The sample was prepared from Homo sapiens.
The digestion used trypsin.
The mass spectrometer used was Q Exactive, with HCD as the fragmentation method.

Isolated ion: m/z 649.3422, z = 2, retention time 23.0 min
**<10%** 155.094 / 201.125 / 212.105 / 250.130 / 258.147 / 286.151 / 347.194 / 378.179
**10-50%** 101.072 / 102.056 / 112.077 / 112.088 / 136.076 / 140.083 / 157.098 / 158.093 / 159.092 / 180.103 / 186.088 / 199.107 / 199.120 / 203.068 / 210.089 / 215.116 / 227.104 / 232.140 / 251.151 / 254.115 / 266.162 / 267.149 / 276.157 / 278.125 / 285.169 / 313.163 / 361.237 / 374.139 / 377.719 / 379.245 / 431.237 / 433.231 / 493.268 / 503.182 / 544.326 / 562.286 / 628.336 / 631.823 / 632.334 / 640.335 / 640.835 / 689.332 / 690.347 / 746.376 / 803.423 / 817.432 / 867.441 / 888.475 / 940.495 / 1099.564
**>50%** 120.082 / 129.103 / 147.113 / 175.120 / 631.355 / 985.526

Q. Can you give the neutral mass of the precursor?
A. 1296.670 Da, calculated as (m/z − 1.00728) × 2.

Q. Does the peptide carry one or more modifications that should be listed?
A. Yes. Present: acetylation on the N-terminus.

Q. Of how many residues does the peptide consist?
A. A total of 11 residues.

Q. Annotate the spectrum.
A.
101.072 → immonium Q
112.088 → immonium R-NH3
158.093 → y1-NH3
159.092 → immonium W
175.120 → y1
199.120 → b1
215.116 → y2-NH3
232.140 → y2
285.169 → a2
286.151 → y3-NH3
313.163 → b2
431.237 → y4
493.268 → y9(2+)
544.326 → y5
562.286 → b10(2+)
631.355 → y6
640.335 → precursor-H2O(2+)
640.835 → precursor-NH3(2+)
817.432 → y7
867.441 → b7
888.475 → y8
985.526 → y9
1099.564 → y10

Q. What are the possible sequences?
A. [Acetyl]-RNPAWSLQAGR - probable

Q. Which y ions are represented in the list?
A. y1, y2, y4, y5, y6, y7, y8, y9 and y10.